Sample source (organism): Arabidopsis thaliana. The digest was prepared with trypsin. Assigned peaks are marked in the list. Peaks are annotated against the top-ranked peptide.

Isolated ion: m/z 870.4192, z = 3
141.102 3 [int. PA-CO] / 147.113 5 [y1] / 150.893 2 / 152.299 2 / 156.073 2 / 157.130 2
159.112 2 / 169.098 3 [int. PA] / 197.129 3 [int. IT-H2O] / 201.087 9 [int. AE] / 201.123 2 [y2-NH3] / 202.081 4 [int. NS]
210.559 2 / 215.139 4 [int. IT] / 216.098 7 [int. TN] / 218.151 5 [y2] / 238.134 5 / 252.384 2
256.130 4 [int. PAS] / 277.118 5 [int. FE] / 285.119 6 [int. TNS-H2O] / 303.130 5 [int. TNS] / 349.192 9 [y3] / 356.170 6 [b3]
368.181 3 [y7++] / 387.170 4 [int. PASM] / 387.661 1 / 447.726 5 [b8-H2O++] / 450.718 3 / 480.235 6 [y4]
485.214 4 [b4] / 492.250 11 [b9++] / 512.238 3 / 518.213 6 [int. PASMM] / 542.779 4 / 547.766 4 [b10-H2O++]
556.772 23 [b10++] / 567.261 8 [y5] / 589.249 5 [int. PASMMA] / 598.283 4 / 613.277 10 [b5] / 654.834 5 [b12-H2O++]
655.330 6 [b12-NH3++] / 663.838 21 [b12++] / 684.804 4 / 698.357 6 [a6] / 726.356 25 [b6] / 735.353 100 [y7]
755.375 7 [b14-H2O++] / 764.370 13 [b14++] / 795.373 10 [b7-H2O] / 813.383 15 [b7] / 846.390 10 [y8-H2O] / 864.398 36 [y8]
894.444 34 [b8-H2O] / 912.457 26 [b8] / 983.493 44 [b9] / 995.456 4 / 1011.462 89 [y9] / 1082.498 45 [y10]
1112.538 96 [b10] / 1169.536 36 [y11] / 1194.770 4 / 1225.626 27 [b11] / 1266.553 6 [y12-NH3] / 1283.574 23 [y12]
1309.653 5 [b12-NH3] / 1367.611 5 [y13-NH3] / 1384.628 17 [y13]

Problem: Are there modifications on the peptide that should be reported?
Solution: No, there is none to report.

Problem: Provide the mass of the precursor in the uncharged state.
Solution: 2608.236 Da, which is the difference m/z − 1.00728 multiplied by 3.

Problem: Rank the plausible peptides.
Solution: AFHEQLSVAEITNSAFEPASMMAK
Match probability: 99%

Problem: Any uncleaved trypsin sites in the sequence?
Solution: There are none.